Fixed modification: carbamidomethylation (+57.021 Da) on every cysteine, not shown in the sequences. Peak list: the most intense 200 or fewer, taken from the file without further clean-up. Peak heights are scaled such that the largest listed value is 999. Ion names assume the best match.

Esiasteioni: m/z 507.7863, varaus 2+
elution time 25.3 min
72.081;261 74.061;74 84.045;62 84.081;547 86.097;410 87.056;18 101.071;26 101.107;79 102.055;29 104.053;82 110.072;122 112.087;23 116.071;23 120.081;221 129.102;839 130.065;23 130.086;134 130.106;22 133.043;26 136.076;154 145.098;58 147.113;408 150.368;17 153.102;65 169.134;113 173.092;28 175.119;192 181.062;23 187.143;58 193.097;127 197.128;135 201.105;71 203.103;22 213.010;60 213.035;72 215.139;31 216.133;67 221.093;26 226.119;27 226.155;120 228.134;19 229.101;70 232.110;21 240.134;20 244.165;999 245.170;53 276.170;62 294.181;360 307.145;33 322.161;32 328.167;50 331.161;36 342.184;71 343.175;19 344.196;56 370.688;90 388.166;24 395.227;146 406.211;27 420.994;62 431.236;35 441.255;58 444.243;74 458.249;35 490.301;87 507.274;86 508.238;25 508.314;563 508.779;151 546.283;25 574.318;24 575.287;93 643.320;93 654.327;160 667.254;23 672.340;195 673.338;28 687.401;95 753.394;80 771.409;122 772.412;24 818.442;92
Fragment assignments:
244.165: y2
129.102: y1-18
84.081: imm K-17
86.097: imm L/I
147.113: y1
72.081: imm V
672.340: int(PMLSKD)
197.128: b2
130.086: y1-17
771.409: b7
226.155: y2-18
169.134: a2
687.401: y6
818.442: y7
104.053: imm M
753.394: b7-18
101.107: imm K
444.243: int(LSKD)
342.184: int(PML)
441.255: b4
245.170: y2 isotope
328.167: b3
331.161: int(SKD)
458.249: y8^2+
673.338: int(PMLSKD) isotope
772.412: b7 isotope
574.318: y5
130.106: y1-18 isotope
Possible peptides:
1) VPMLSKDPK, 0.99
Error: +0.1 ppm; Explained intensity: 56%; Protein: Arginine kinase (DPMN_045310, A0A9D4I1A3); Residues: 340-348; Species: Dreissena polymorpha; Observed mass: 1013.558 Da

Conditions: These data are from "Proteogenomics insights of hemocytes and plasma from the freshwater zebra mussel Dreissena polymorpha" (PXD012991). The material is from Dreissena polymorpha. Protease for the digest: trypsin. Acquisition instrument: Q Exactive.